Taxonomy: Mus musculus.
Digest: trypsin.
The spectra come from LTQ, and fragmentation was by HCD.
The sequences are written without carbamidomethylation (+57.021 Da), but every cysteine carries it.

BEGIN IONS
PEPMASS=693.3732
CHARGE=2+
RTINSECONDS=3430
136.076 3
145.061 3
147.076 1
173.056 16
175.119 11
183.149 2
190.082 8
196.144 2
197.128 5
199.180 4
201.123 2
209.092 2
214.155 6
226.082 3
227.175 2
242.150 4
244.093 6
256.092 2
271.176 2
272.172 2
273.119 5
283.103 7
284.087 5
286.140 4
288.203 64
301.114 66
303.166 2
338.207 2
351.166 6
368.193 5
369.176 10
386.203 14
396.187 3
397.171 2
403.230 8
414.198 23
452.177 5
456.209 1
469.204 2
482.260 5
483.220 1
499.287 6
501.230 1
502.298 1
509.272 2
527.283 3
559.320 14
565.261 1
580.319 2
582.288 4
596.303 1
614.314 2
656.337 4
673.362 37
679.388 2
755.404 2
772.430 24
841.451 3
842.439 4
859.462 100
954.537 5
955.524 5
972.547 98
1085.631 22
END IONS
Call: GDQILSVNGVDLR - confident
Calculated mass: 1384.7310 Da | Matched intensity: 87% | Backbone bonds with an ion: 11 of 12 | Source protein: Disks large homolog 4 (Dlg4, Q62108) | Residues: 356-368 | Measured neutral mass: 1384.732 Da | Residues whose order the peaks leave open: G1-D2
Fragment annotation: 145.061 (a2), 173.056 (b2), 175.119 (y1), 199.180 (internal IL-CO), 201.123 (internal LS), 214.155 (internal QI-CO), 227.175 (internal IL), 242.150 (internal QI), 244.093 (internal DQ), 271.176 (y2-NH3), 273.119 (a3), 283.103 (b3-H2O), 284.087 (b3-NH3), 288.203 (y2), 301.114 (b3), 386.203 (y3-NH3), 396.187 (b4-H2O), 397.171 (b4-NH3), 403.230 (y3), 414.198 (b4), 499.287 (a5), 502.298 (y4), 509.272 (b5-H2O), 527.283 (b5), 559.320 (y5), 596.303 (b6-H2O), 614.314 (b6), 656.337 (y6-NH3), 673.362 (y6), 755.404 (y7-NH3), 772.430 (y7), 841.451 (y8-H2O), 842.439 (y8-NH3), 859.462 (y8), 954.537 (y9-H2O), 955.524 (y9-NH3), 972.547 (y9), 1085.631 (y10)